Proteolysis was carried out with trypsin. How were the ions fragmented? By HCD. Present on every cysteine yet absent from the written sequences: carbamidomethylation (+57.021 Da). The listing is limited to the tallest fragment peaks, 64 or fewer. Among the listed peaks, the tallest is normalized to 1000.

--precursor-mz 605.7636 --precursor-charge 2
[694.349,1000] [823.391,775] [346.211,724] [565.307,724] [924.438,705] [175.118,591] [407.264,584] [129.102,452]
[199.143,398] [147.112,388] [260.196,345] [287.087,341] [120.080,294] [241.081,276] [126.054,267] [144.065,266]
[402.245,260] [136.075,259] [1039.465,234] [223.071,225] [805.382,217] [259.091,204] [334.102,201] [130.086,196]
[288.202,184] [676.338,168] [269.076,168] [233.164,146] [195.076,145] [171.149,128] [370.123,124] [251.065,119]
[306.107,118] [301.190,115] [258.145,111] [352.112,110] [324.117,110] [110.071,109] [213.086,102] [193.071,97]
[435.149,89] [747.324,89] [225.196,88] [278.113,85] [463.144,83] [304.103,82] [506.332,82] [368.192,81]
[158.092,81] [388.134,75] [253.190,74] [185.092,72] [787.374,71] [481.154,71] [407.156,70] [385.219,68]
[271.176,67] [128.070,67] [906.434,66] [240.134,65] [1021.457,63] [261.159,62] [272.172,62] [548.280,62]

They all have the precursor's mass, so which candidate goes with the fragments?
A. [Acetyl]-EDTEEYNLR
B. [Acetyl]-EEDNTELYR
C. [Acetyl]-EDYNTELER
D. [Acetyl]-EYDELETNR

Result: A, [Acetyl]-EDTEEYNLR. The matched b and y ions number 10 for A, 2 for B, 4 for C and 2 for D.

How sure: almost certain
Labelled peaks:
136.08 imm. Y
144.07 a1+
158.09 y1-NH3+
175.12 y1+
259.09 a2+
269.08 b2-H2O+
271.18 y2-NH3+
278.11 int. YN
287.09 b2+
288.20 y2+
370.12 b3-H2O+
385.22 y3-NH3+
388.13 b3+
402.25 y3+
407.16 int. EYN
548.28 y4-NH3+
565.31 y4+
676.34 y5-H2O+
694.35 y5+
805.38 y6-H2O+
823.39 y6+
906.43 y7-H2O+
924.44 y7+
1021.46 y8-H2O+
1039.47 y8+